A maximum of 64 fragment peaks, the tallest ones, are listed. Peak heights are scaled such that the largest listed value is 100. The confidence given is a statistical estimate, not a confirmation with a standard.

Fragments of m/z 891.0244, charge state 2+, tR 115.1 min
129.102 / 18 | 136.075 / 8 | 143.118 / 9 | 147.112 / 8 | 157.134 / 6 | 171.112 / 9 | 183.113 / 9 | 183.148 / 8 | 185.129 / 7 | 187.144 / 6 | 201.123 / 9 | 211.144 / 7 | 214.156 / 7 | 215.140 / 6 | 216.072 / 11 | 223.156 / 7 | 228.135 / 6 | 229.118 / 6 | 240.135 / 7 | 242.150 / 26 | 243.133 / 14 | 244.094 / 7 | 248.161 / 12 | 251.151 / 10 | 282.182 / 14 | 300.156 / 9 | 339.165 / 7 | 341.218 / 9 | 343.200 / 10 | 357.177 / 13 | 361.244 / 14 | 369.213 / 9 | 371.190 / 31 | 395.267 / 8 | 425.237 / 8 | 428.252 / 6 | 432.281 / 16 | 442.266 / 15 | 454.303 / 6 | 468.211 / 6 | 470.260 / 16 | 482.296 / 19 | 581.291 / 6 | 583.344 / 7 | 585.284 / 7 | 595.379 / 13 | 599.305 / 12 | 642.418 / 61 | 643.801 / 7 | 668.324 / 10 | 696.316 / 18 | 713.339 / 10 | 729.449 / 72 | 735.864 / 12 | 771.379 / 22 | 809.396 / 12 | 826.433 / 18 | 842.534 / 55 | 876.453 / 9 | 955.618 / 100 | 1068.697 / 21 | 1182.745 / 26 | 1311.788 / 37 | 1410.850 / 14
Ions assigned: 147.112 (y1 +K), 248.161 (y2 +T), 361.244 (y3 +L), 432.281 (y4 +A), 642.418 (y6 +PL), 729.449 (y7 +S), 842.534 (y8 +I), 955.618 (y9 +I), 1068.697 (y10 +I), 1182.745 (y11 +N), 1311.788 (y12 +E), 1410.850 (y13 +V), 242.150 (b3 +AGI), 371.190 (b4 +E), 470.260 (b5 +V), 599.305 (b6 +E), 713.339 (b7 +N), 826.433 (b8 +I), 129.102 (y1-H2O), 581.291 (b6-H2O), 696.316 (b7-NH3), 809.396 (b8-NH3), 214.156 (a3), 343.200 (a4), 442.266 (a5), 143.118 (int. GI-CO), 157.134 (int. LA-CO), 171.112 (int. GI), 183.113 (int. IS-H2O), 183.148 (int. PL-CO), 185.129 (int. LA), 187.144 (int. LT-CO), 201.123 (int. IS), 211.144 (int. PL), 215.140 (int. LT), 228.135 (int. NI), 229.118 (int. EV), 243.133 (int. IE), 244.094 (int. EN), 282.182 (int. PLA), 300.156 (int. GIE), 339.165 (int. ENI-H2O), 341.218 (int. NII), 357.177 (int. ENI), 369.213 (int. SPLA), 395.267 (int. PLAL), 454.303 (int. NIII)
Best hit: AGIEVENIIISPLALTK
Reliability: 99%
Also possible: none in contention
Elemental formula: C81H141N19O25; Calculated mass: 1780.0346 Da; Precursor mass error: -0.2 ppm; Matched intensity: 83%; Bond coverage: 13 of 16; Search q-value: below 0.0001; Source protein: Cell division protein FtsA (ftsA, A0AAX1JZP4); Taxon: Streptococcus mutans; Neutral mass: 1780.034 Da

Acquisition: Organism(s): Streptococcus mutans serotype C. Sample conditions: material: cytoplasmic membrane; medium: Terleckyj defined medium; genotype: srtA deletion. Proteins were proteolysed with trypsin. The instrument used was Q Exactive HF.